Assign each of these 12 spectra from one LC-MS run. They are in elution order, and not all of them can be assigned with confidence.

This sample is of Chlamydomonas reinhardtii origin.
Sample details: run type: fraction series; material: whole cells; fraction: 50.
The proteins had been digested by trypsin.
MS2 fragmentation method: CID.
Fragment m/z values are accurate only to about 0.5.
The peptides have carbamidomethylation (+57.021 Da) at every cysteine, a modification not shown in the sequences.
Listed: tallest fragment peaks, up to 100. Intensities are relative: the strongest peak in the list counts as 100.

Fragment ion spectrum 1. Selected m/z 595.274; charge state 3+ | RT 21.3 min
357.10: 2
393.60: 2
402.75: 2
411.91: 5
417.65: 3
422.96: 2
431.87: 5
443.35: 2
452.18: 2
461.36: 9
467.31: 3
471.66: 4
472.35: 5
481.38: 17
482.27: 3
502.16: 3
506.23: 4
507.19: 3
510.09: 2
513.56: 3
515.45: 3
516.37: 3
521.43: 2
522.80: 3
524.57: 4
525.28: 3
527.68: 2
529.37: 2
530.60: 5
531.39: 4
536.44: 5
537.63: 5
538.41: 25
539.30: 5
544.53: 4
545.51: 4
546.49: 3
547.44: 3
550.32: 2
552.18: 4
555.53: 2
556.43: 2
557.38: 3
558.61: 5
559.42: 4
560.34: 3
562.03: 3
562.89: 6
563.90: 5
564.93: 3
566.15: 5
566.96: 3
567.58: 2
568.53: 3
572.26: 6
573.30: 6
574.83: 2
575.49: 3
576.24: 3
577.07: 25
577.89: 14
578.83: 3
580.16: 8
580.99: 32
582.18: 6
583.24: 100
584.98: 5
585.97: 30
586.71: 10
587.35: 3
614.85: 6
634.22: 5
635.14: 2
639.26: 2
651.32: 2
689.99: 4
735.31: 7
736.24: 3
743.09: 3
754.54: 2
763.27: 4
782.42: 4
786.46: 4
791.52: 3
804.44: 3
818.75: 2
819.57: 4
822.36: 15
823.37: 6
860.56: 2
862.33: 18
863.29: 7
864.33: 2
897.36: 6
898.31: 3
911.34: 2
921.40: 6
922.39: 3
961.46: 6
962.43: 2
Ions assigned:
- y4+, 506.23
- y7+, 822.36
- y8+, 921.40
- y8++, 461.36
- b7+, 763.27
- b8+, 862.33
- b9+, 961.46
- b9++, 481.38
- y7+ iso1, 823.37
- b8+ iso1, 863.29
- y8+ iso1, 922.39
- b9+ iso1, 962.43
Top candidate: DSADKDMVVSTQTEEK as its M+1 isotope
How sure: 99%
Formula: C71H119N19O32S
Calculated monoisotopic mass: 1781.7989 Da
Observed mass: 1782.800 Da (M+1 peak)

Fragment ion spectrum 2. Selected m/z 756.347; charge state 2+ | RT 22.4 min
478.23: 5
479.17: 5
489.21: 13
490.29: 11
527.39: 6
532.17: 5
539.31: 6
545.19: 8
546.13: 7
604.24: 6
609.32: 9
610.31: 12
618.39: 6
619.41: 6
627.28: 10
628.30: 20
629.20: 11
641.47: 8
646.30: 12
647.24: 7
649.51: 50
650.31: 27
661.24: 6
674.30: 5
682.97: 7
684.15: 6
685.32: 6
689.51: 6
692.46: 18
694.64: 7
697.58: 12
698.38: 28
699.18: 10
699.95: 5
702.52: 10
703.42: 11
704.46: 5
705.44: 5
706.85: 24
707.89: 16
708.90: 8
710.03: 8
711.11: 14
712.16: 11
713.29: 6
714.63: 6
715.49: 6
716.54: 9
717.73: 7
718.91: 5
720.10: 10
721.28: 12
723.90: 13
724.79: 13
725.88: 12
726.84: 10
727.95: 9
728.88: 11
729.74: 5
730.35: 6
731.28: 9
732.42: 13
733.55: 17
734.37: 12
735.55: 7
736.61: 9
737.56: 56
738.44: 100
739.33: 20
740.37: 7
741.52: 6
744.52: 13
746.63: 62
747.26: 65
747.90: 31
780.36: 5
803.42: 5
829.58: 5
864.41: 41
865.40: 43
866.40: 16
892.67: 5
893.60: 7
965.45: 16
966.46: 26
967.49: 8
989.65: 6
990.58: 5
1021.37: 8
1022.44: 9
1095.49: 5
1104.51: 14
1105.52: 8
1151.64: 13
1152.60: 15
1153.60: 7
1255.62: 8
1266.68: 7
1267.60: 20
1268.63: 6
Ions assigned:
- y5+, 489.21
- y6+, 604.24
- y8+, 864.41
- y9+, 965.45
- y11+, 1151.64
- y12+, 1266.68
- b5+, 545.19
- b6+, 646.30
- b9+, 1021.37
- b6-H2O+, 628.30
- a6+, 618.39
- precursor-H2O++, 746.63
- precursor-NH3++, 747.26
Top candidate: DKDGETPYDVAGSR as its M+2 isotope
How sure: 90%
Formula: C62H96N18O26
Calculated monoisotopic mass: 1508.6743 Da
Observed mass: 1510.679 Da (M+2 peak)

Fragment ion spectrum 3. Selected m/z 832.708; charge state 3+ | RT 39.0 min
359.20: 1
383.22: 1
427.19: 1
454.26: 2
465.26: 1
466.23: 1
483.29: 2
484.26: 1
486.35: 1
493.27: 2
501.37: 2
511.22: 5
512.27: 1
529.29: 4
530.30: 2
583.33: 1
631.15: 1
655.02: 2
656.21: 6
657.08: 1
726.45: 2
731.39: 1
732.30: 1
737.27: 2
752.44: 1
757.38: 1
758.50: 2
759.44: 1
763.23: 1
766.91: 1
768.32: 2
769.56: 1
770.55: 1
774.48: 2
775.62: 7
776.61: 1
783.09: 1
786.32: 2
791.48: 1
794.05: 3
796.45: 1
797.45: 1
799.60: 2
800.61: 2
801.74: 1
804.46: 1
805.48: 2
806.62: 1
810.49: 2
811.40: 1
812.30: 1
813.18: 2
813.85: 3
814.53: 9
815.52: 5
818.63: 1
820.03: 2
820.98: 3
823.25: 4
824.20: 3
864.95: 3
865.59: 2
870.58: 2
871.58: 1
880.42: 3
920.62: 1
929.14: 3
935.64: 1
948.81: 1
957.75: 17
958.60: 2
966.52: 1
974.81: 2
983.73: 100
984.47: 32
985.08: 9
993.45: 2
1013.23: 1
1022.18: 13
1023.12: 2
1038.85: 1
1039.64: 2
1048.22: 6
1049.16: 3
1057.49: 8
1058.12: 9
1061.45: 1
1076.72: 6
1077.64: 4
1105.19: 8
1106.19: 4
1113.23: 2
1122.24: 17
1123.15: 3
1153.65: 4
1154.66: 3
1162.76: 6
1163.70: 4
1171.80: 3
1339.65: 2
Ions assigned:
- y18++, 983.73
- y19++, 1048.22
- y20++, 1076.72
- y21++, 1105.19
- y22++, 1162.76
- b6+, 529.29
- b17++, 864.95
- b6-H2O+, 511.22
- b6-H2O+ iso1, 512.27
Top candidate: GLDGGEPEDEEEEAAAEHVQVAGR as its M+2 isotope
How sure: 85%
Formula: C101H156N30O44
Calculated monoisotopic mass: 2493.0892 Da
Observed mass: 2495.102 Da (M+2 peak)

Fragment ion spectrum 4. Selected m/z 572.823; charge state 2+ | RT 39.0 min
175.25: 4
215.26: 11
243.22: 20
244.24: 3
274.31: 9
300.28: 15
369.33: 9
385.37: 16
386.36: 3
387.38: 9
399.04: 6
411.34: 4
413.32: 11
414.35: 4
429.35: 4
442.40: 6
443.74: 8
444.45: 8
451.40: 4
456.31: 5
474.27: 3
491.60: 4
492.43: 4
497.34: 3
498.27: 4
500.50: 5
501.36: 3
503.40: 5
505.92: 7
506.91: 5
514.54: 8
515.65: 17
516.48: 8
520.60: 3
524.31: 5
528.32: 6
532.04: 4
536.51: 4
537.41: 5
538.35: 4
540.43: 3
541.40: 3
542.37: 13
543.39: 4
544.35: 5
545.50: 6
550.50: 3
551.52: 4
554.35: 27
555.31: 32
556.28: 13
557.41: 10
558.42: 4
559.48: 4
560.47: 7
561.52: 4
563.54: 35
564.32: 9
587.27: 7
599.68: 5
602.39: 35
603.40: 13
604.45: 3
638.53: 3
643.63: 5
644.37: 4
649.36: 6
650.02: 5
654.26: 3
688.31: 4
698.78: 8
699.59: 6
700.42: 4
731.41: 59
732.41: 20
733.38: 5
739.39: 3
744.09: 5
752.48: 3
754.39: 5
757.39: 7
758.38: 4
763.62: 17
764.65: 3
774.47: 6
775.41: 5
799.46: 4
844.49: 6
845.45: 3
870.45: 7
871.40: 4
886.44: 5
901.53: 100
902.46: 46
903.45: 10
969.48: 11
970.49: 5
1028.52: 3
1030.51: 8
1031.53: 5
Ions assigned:
- y1+, 175.25
- y2+, 274.31
- y3+, 387.38
- y5+, 602.39
- y6+, 731.41
- y7+, 844.49
- y8+, 901.53
- y9+, 1030.51
- b2+, 243.22
- b3+, 300.28
- b4+, 413.32
- b5+, 542.37
- b7+, 757.39
- b8+, 870.45
- b9+, 969.48
- y3-H2O+, 369.33
- b5-H2O+, 524.31
- a2+, 215.26
- a4+, 385.37
- precursor-H2O++, 563.54
- b4+ iso1, 414.35
- b5+ iso1, 543.39
- y5+ iso1, 603.40
- y6+ iso1, 732.41
- b7+ iso1, 758.38
- y7+ iso1, 845.45
- b8+ iso1, 871.40
- y8+ iso1, 902.46
- b9+ iso1, 970.49
- y9+ iso1, 1031.53
Top candidate: IEGLESQLVR as its M+1 isotope
How sure: 99%
Formula: C49H86N14O17
Calculated monoisotopic mass: 1142.6295 Da
Observed mass: 1143.631 Da (M+1 peak)

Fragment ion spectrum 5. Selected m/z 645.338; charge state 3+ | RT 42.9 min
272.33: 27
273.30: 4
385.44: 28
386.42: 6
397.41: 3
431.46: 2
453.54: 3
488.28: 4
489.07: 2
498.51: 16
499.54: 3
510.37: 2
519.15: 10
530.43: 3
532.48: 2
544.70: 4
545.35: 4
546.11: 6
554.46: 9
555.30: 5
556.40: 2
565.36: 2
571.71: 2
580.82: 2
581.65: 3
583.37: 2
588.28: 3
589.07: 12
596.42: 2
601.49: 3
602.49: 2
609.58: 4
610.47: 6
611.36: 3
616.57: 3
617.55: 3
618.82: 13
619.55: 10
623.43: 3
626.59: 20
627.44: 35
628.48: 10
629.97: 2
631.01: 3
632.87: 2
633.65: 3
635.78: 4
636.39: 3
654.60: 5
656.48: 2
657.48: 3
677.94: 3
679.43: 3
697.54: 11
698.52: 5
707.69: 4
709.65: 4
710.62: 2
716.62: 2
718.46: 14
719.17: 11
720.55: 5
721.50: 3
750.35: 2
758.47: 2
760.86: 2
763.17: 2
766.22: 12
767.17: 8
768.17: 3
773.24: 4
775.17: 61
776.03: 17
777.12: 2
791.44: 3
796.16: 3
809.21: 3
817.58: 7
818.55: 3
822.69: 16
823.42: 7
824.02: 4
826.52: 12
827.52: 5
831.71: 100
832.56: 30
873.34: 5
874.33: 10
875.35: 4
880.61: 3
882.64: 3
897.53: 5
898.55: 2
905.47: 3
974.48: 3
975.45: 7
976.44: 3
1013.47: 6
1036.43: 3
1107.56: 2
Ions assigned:
- y2+, 272.33
- y3+, 385.44
- y4+, 498.51
- y5+, 626.59
- y6+, 697.54
- y7+, 826.52
- b5+, 565.36
- b9++, 519.15
- b10++, 554.46
- b11++, 618.82
- b13++, 718.46
- b14++, 775.17
- b15++, 831.71
- y11-H2O++, 627.44
- b14-H2O++, 766.22
- b15-H2O++, 822.69
- y3+ iso1, 386.42
- y4+ iso1, 499.54
- y6+ iso1, 698.52
- y7+ iso1, 827.52
Top candidate: TLVHNPENMAEAQLLPR as its M+1 isotope
How sure: 99%
Formula: C83H137N25O26S
Calculated monoisotopic mass: 1931.9887 Da
Observed mass: 1932.992 Da (M+1 peak)

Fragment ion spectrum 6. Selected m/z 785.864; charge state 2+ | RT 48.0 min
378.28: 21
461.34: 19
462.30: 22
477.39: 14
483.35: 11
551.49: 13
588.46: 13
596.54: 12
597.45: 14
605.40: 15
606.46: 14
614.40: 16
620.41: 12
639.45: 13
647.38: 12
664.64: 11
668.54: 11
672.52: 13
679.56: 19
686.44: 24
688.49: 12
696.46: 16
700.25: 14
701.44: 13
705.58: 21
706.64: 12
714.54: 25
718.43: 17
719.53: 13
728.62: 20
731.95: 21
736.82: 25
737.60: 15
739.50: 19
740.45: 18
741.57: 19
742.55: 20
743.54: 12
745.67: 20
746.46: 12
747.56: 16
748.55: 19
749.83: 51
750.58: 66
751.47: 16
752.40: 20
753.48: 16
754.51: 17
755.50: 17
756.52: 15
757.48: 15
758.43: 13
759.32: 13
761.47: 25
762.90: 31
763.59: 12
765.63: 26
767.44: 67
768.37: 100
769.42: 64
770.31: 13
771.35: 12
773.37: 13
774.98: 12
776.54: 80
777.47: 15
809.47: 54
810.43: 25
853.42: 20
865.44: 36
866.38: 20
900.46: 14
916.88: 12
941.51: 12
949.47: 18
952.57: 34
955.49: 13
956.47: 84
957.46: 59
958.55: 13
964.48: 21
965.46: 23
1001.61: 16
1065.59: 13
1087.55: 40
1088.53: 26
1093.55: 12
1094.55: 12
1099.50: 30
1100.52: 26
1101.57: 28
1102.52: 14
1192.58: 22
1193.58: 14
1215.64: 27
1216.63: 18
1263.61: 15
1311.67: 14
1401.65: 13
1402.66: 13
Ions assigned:
- y3+, 378.28
- y4+, 477.39
- y5+, 605.40
- y6+, 752.40
- y7+, 809.47
- y8+, 956.47
- y9+, 1087.55
- y10+, 1215.64
- y12+, 1401.65
- y13++, 749.83
- b5+, 483.35
- b6+, 614.40
- b7+, 761.47
- b9+, 965.46
- b10+, 1093.55
- b11+, 1192.58
- b12+, 1263.61
- precursor-H2O++, 776.54
- y7+ iso1, 810.43
- y8+ iso1, 957.46
- y9+ iso1, 1088.53
- b11+ iso1, 1193.58
- y10+ iso1, 1216.63
- y12+ iso1, 1402.66
Top candidate: APGEQMFGFQVACK as its M+1 isotope
How sure: 99%
Formula: C69H104N18O20S2
Calculated monoisotopic mass: 1568.7116 Da
Observed mass: 1569.713 Da (M+1 peak)

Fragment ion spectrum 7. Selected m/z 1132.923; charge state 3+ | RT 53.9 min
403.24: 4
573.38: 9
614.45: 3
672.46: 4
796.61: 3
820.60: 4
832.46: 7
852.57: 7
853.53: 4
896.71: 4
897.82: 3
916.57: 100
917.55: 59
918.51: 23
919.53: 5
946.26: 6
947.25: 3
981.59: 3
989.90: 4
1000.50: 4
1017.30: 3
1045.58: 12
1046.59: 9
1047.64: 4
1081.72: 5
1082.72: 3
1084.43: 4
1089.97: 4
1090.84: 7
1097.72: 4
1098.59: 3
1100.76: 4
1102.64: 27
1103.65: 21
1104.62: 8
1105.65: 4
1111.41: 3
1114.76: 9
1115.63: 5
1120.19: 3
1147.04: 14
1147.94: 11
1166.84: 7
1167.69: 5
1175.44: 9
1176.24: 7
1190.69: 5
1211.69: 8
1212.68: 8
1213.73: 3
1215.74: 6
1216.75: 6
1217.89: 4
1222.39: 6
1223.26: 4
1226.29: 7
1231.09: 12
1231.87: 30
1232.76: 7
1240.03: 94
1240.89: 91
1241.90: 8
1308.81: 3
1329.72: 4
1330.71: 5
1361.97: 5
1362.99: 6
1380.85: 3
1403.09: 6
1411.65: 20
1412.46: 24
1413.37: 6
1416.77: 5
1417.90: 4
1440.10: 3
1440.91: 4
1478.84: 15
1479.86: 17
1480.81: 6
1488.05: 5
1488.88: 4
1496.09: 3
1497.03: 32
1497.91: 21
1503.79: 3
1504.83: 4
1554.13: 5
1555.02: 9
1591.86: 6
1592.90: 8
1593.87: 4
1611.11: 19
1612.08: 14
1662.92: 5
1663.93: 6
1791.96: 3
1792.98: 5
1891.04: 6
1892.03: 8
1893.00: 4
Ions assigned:
- y3+, 403.24
- y5+, 573.38
- y6+, 672.46
- y8+, 916.57
- y9+, 1045.58
- y10+, 1102.64
- y11+, 1215.74
- y12+, 1329.72
- y13+, 1416.77
- y14+, 1503.79
- b8+, 820.60
- b11+, 1212.68
- b13+, 1380.85
- b14+, 1479.86
- b15+, 1592.90
- b16+, 1663.93
- b16++, 832.46
- b17+, 1792.98
- b18+, 1892.03
- b21++, 1090.84
- b22++, 1147.04
- b23++, 1175.44
- b24++, 1240.03
- b27++, 1411.65
- b29++, 1497.03
- b31++, 1611.11
- b24-H2O++, 1231.09
- y8+ iso1, 917.55
- y9+ iso1, 1046.59
- y10+ iso1, 1103.65
- b11+ iso1, 1213.73
- y11+ iso1, 1216.75
- y13+ iso1, 1417.90
- b14+ iso1, 1480.81
- y14+ iso1, 1504.83
- b15+ iso1, 1593.87
- b18+ iso1, 1893.00
Top candidate: AIVQAVTHYN[Deamidated]NPAVLAEVSSNLGEPM[Oxidation]VGIDIR as its M+2 isotope
How sure: 50%
Next best: AIVQAVTHYNN[Deamidated]PAVLAEVSSNLGEPM[Oxidation]VGIDIR as its M+2 isotope 30%
Observed mass: 3395.747 Da (M+2 peak)

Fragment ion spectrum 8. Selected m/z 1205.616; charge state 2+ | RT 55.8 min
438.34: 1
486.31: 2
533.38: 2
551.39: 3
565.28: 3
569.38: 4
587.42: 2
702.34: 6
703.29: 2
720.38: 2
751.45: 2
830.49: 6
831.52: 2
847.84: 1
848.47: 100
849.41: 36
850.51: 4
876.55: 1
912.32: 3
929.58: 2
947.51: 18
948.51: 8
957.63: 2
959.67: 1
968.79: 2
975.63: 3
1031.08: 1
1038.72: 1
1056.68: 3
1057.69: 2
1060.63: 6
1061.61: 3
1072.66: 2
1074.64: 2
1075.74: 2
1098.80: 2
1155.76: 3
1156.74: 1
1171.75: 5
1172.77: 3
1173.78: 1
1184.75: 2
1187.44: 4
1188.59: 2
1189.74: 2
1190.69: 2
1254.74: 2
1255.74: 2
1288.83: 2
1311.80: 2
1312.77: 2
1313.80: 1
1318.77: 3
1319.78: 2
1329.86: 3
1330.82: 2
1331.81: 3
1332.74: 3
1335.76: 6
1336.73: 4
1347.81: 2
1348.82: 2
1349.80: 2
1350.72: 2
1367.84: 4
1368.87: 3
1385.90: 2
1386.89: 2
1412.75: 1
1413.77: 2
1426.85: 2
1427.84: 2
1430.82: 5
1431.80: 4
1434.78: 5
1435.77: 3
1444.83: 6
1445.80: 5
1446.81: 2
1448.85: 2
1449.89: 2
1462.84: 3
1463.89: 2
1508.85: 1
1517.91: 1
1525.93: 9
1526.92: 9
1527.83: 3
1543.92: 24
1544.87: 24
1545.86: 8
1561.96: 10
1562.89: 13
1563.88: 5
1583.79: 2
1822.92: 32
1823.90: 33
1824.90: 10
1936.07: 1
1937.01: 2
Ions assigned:
- y5+, 565.28
- y7+, 751.45
- y8+, 848.47
- y9+, 947.51
- y10+, 1060.63
- y12+, 1335.76
- y13+, 1434.78
- y14+, 1562.89
- y16+, 1822.92
- y17++, 968.79
- b6+, 587.42
- b9+, 975.63
- b10+, 1074.64
- b13+, 1462.84
- b14+, 1561.96
- y12-NH3+, 1318.77
- b6-H2O+, 569.38
- b10-H2O+, 1056.68
- b11-H2O+, 1184.75
- b12-H2O+, 1331.81
- b13-H2O+, 1444.83
- b14-H2O+, 1543.92
- y8+ iso1, 849.41
- y9+ iso1, 948.51
- y10+ iso1, 1061.61
- b10+ iso1, 1075.74
- y12-NH3+ iso1, 1319.78
- y12+ iso1, 1336.73
- y13+ iso1, 1435.77
- b13+ iso1, 1463.89
- y14+ iso1, 1563.88
- y16+ iso1, 1823.90
Top candidate: TLSATLPYQVQFLVPGESDTDK as its M+1 isotope
How sure: 90%
Formula: C108H169N25O37
Calculated monoisotopic mass: 2408.2111 Da
Observed mass: 2409.217 Da (M+1 peak)

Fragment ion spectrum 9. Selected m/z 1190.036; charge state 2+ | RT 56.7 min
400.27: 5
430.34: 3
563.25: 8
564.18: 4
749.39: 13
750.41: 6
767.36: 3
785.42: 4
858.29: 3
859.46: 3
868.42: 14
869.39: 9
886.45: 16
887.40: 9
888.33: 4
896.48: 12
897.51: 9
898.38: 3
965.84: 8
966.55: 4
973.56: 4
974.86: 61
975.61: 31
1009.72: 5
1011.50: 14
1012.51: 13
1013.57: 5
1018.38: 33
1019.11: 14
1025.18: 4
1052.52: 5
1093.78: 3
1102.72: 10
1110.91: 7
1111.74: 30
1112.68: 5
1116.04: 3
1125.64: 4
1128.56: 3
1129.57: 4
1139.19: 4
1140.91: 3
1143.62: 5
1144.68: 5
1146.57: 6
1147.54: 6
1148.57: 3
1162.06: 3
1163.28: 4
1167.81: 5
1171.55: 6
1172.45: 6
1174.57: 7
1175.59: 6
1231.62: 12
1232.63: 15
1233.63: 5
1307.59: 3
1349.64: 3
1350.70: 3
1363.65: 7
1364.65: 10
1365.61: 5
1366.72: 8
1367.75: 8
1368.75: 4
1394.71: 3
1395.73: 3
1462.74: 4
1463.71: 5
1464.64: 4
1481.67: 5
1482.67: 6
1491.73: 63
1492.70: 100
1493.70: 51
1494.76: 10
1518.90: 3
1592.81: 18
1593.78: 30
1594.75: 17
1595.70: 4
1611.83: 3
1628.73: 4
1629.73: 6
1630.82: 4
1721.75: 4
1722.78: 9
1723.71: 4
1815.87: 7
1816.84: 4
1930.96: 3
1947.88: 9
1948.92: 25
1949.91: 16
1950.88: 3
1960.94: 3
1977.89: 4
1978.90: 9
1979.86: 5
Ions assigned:
- y3+, 400.27
- y4+, 563.25
- y5+, 749.39
- y6+, 896.48
- y7+, 1011.50
- y8+, 1174.57
- y9+, 1231.62
- y10+, 1394.71
- y11+, 1491.73
- y12+, 1592.81
- y13+, 1721.75
- y15+, 1947.88
- y15++, 974.86
- y16++, 1018.38
- b4+, 430.34
- b7+, 785.42
- b8+, 886.45
- b10+, 1146.57
- b12+, 1366.72
- b13+, 1481.67
- b14+, 1628.73
- b16+, 1977.89
- y15-NH3+, 1930.96
- b7-H2O+, 767.36
- b8-H2O+, 868.42
- b10-H2O+, 1128.56
- b13-H2O+, 1463.71
- y5+ iso1, 750.41
- b8-H2O+ iso1, 869.39
- b8+ iso1, 887.40
- b12+ iso1, 1367.75
- b13-H2O+ iso1, 1464.64
Top candidate: GVWSPEETPYGYDFWYQPR as its M+2 isotope
How sure: 99%
Formula: C114H145N25O32
Calculated monoisotopic mass: 2376.0487 Da
Observed mass: 2378.057 Da (M+2 peak)

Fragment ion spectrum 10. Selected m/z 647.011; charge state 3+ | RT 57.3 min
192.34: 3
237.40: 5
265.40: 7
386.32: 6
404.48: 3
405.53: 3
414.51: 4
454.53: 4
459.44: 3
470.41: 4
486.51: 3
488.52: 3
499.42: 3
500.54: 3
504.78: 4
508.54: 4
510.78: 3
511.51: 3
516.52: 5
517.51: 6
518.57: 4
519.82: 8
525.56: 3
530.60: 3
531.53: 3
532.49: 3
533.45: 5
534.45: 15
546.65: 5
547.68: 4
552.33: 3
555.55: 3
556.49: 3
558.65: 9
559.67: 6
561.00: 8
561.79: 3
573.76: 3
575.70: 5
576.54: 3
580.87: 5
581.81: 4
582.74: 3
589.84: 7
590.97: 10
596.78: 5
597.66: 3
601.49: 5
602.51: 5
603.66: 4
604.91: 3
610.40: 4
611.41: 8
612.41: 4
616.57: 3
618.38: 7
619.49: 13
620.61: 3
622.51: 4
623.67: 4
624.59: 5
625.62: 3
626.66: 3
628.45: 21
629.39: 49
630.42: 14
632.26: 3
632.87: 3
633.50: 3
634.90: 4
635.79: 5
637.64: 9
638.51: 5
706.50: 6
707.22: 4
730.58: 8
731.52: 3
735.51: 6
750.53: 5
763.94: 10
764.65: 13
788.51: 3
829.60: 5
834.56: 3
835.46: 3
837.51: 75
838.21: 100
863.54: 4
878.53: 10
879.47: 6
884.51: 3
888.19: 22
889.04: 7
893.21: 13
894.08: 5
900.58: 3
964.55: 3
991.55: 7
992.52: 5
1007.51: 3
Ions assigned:
- y4+, 404.48
- y5+, 517.51
- y6+, 616.57
- y7+, 730.58
- y8+, 829.60
- y14++, 763.94
- y15++, 837.51
- b6+, 788.51
- y7+ iso1, 731.52
Top candidate: YTFDNFLHAVNVIASVK as its M+1 isotope
How sure: 99%
Formula: C91H136N22O25
Calculated monoisotopic mass: 1937.0047 Da
Observed mass: 1938.011 Da (M+1 peak)

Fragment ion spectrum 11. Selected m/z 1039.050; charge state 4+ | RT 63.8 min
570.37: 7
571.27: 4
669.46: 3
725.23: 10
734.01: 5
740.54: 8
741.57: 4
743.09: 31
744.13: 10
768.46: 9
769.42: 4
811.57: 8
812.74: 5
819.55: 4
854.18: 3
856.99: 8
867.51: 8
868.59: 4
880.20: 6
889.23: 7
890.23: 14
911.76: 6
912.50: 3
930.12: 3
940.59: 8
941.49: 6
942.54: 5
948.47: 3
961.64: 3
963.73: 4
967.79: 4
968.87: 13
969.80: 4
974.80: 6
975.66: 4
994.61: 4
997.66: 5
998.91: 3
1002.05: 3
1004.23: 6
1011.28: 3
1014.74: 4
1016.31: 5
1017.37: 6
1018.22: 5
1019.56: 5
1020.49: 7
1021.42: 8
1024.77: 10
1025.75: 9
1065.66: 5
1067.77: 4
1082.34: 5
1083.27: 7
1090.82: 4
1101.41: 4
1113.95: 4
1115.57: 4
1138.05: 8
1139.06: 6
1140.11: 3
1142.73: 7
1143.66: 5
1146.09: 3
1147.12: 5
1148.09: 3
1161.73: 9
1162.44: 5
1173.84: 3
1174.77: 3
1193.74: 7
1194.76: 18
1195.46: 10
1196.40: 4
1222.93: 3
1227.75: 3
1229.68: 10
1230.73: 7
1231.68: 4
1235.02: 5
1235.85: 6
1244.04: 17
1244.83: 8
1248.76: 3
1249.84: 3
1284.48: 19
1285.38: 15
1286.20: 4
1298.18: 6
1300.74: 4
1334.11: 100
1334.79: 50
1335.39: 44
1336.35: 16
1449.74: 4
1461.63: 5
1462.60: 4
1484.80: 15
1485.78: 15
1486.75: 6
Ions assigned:
- y4+, 570.37
- y5+, 669.46
- y6+, 740.54
- y7+, 811.57
- y8+, 940.59
- y10+, 1142.73
- y11+, 1229.68
- y12+, 1300.74
- y14+, 1484.80
- y14++, 743.09
- b18++, 1024.77
- b22++, 1284.48
- b23++, 1334.11
- b32+++, 1161.73
- b33+++, 1194.76
- b12-NH3+, 1334.79
- b36+++ or y24++, 1335.39
- y6+ iso1, 741.57
- y7+ iso1, 812.74
- y10+ iso1, 1143.66
- y11+ iso1, 1230.73
- y14+ iso1, 1485.78
Top candidate: AVVEGELDKICHEILDLLDKYLVPSASTTEAAVFYLK as its M+3 isotope
How sure: 99%
Formula: C189H301N43O59S
Calculated monoisotopic mass: 4149.1596 Da
Observed mass: 4152.171 Da (M+3 peak)

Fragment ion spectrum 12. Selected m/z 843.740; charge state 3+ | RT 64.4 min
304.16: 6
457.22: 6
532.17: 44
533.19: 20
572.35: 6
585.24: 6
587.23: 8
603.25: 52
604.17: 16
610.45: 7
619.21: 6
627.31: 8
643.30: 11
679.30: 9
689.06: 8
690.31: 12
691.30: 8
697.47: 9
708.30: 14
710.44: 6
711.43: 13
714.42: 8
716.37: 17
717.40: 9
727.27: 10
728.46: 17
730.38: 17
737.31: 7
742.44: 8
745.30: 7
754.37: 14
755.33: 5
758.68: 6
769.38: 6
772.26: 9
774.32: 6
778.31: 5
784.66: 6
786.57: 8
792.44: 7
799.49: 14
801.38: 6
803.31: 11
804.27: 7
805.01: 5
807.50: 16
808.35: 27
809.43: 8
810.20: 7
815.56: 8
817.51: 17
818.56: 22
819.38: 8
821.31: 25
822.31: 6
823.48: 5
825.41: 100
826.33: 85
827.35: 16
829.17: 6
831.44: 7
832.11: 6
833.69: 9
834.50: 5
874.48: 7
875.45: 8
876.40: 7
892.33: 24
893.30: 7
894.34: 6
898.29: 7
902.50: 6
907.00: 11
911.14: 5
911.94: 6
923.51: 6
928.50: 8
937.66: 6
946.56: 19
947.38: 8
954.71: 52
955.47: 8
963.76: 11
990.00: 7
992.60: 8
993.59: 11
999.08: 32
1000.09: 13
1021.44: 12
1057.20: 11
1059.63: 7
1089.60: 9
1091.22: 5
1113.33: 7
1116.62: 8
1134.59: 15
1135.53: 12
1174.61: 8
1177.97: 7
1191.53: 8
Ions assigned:
- y2+, 304.16
- y4+, 532.17
- y5+, 603.25
- y6+, 716.37
- y7+, 817.51
- y9+, 1059.63
- y10+, 1174.61
- y13++, 754.37
- y16++, 911.14
- b6+, 708.30
- b7+, 821.31
- b8+, 892.33
- b9+, 1021.44
- b10+, 1134.59
- b11+, 1191.53
- b16++, 907.00
- b17++, 963.76
- b18++, 999.08
- y5-H2O+, 585.24
- y7-H2O+, 799.49
- y8-H2O+, 928.50
- b5-H2O+, 619.21
- b6-H2O+, 690.31
- b7-H2O+, 803.31
- b8-NH3+, 875.45
- b17-H2O++, 954.71
- y8+ or y17++, 946.56
- y4+ iso1, 533.19
- y5+ iso1, 604.17
- y6+ iso1, 717.40
- b7+ iso1, 822.31
- b8+ iso1, 893.30
- b10+ iso1, 1135.53
Top candidate: ESYQEALAELGYDLETLADLER as its M+1 isotope
How sure: 99%
Formula: C110H170N26O42
Calculated monoisotopic mass: 2527.1966 Da
Observed mass: 2528.198 Da (M+1 peak)